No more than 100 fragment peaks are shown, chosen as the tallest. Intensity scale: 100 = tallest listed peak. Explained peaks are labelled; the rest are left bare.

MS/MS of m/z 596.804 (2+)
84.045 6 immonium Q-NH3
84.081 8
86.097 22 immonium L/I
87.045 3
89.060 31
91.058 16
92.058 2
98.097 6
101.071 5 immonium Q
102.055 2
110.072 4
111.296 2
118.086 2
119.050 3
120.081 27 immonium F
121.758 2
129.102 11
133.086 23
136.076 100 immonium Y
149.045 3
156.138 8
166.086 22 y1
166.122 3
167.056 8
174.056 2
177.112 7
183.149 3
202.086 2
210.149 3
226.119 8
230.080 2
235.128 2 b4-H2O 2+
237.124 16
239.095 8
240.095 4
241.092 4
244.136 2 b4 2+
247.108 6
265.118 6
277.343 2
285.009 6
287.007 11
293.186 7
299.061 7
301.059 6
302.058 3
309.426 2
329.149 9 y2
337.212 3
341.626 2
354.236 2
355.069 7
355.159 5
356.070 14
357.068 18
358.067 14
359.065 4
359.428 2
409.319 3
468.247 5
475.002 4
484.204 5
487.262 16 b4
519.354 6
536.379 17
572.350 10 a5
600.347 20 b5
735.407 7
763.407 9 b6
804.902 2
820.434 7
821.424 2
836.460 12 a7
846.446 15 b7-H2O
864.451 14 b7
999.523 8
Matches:
1) RTTQIYTYF - confident
Modified residues: none
Chemical formula: C56H81N13O16
Monoisotopic mass: 1191.5924 Da
Protein: Translocation protein SEC63 homolog (SEC63, Q9UGP8)
Order taken from the database: R1-Q4

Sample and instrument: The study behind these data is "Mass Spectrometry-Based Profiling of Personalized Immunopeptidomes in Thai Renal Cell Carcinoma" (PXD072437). Taxonomy: Homo sapiens. Sample details: material: kidney tumour tissue; clinical group: renal cell carcinoma; extract: HLA class I immunopeptides (W6/32 immunoprecipitation); fraction: 5. Digestion enzyme: none used. Spectrometer: Q Exactive HF.